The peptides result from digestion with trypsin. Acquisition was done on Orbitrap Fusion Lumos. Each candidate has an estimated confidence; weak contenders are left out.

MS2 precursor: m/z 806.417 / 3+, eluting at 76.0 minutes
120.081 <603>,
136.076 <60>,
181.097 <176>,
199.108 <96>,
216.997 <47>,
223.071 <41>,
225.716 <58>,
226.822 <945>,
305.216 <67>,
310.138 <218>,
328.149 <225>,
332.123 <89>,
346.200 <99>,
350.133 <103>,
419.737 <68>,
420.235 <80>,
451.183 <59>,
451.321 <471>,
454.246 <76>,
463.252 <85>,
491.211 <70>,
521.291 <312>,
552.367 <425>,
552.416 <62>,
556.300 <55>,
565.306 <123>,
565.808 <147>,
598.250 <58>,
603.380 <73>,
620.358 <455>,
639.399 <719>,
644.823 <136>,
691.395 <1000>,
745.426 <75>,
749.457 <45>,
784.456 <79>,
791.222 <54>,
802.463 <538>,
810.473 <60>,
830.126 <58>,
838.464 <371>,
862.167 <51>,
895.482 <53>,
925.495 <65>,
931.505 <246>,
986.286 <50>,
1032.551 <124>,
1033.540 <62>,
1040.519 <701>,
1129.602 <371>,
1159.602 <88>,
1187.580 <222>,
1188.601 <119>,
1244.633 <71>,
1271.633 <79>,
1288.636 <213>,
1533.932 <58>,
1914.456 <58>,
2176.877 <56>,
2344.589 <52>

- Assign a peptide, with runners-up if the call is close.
  [TMTpro]-TN[Deamidated]VAFSDFTPTEYSTK[TMTpro]
Conf.: 98%

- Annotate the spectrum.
  120.081 immonium F | 136.076 immonium Y | 181.097 internal TP-H2O | 199.108 internal TP | 305.216 intact tag | 310.138 internal PTE-H2O | 328.149 internal PTE | 332.123 internal FSD-H2O | 350.133 internal FSD | 451.183 internal SDFT | 451.321 y(1) | 491.211 internal PTEY | 521.291 b(2) | 552.367 y(2) | 556.300 y(7)-H2O++ | 565.306 y(7)++ | 565.808 y(7)++ iso1 | 620.358 b(3) | 639.399 y(3) | 691.395 b(4) | 784.456 y(4)-H2O | 802.463 y(4) | 810.473 a(5) | 838.464 b(5) | 925.495 b(6) | 931.505 y(5) | 1032.551 y(6) | 1040.519 b(7) | 1129.602 y(7) | 1159.602 a(8) | 1187.580 b(8) | 1288.636 b(9)

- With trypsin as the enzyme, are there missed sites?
  None present.